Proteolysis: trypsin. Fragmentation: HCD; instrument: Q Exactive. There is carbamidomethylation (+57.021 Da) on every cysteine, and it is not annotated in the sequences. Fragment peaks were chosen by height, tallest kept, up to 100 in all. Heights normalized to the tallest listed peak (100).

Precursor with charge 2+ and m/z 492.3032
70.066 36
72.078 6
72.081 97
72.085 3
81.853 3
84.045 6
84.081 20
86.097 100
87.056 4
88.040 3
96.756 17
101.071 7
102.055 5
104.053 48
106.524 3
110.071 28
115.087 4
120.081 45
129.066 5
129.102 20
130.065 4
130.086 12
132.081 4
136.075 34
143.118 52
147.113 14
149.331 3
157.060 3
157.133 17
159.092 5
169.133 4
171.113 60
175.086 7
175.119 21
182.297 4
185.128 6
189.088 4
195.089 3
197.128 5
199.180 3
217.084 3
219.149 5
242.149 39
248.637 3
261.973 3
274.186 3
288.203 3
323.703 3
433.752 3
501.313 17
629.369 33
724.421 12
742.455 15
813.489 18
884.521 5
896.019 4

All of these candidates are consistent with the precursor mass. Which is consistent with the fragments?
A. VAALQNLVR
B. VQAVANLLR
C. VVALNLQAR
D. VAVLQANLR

The answer is A, VAALQNLVR.

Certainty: 99%
Peak annotations: 175.12 [y1+] | 274.19 [y2+] | 501.31 [y4+] | 629.37 [y5+] | 742.46 [y6+] | 813.49 [y7+] | 884.52 [y8+] | 171.11 [b2+] | 242.15 [b3+] | 143.12 [a2+] | 157.13 [int. AL-CO] | 185.13 [int. AL] | 72.08 [immonium V] | 84.05 [immonium Q-NH3] | 86.10 [immonium L/I] | 87.06 [immonium N] | 101.07 [immonium Q]